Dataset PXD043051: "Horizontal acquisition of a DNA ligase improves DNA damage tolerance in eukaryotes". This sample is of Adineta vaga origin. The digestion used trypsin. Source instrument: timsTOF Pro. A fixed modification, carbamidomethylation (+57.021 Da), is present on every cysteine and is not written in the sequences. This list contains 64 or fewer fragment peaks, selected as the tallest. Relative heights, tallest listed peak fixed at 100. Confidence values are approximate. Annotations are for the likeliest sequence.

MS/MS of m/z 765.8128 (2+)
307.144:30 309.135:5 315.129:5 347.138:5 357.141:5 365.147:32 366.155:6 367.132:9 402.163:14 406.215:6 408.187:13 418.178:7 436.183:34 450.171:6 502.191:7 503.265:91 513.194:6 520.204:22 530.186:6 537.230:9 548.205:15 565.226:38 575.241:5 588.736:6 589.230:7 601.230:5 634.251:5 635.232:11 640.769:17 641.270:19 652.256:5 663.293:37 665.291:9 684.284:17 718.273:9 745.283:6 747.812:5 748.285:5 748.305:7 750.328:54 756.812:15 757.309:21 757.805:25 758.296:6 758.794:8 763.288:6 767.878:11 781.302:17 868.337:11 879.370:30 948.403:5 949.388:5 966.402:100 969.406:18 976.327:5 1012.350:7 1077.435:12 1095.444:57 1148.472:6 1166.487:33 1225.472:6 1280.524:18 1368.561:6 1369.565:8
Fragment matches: 307.144 = y2, 315.129 = internal NAE, 347.138 = b3-H2O, 365.147 = b3, 402.163 = internal SNAE, 406.215 = y3, 408.187 = a4, 418.178 = b4-H2O, 436.183 = b4, 503.265 = y4, 537.230 = a5, 548.205 = b5-NH3, 565.226 = b5, 634.251 = b6-H2O, 635.232 = b6-NH3, 640.769 = y11 2+, 641.270 = y11 2+ 13C, 652.256 = b6, 663.293 = y5, 684.284 = y12 2+, 750.328 = y6, 756.812 = precursor-H2O 2+, 757.309 = precursor-NH3 2+, 757.805 = precursor-NH3 2+ 13C, 763.288 = b7-H2O, 781.302 = b7, 868.337 = b8, 879.370 = y7, 948.403 = y8-H2O, 949.388 = y8-NH3, 966.402 = y8, 1077.435 = y9-H2O, 1095.444 = y9, 1148.472 = y10-H2O, 1166.487 = y10, 1280.524 = y11
Possible identities:
1) YSNAESESCPVCK (99%)
Mods: only the fixed ones
Calculated mass: 1529.6126 Da
Matched intensity: 80%
Observed mass: 1529.611 Da
Stretches of unproven order: C12-K13